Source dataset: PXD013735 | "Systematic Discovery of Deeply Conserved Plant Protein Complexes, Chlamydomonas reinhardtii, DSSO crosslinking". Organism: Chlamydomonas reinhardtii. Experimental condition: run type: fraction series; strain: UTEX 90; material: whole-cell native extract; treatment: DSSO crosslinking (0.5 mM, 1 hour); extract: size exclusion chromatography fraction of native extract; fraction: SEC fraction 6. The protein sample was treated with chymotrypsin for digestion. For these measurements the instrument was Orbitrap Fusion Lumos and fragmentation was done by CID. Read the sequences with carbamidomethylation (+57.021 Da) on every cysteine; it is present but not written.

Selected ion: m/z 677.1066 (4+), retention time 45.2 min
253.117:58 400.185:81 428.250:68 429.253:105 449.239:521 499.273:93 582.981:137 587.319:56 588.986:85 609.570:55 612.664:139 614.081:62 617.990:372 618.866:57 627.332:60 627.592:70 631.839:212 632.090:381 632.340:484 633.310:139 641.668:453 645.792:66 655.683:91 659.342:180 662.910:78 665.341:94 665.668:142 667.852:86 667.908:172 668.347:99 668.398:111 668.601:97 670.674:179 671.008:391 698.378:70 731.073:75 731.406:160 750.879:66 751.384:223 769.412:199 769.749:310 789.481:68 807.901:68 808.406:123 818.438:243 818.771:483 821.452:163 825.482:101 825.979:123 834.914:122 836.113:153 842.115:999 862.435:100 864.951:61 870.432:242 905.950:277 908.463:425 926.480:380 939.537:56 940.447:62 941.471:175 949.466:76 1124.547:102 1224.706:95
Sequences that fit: {"GVKKAHLM[+15.9949]EVQVNGGTVAQKVDFAY": 0.90}
Modifications: oxidation on M8
Molecular formula: C120H193N33O36S
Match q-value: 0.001
Precursor neutral mass: 2704.397 Da
Identified fragments:
253.12,y2
400.19,y3
588.99,b17³⁺
612.66,b18³⁺
731.07,b21³⁺
731.41,b21³⁺+i
769.41,b22³⁺
769.75,b22³⁺+i
818.44,b23³⁺
818.77,b23³⁺+i
842.12,b24³⁺
870.43,y7
941.47,y8
1124.55,y10-NH3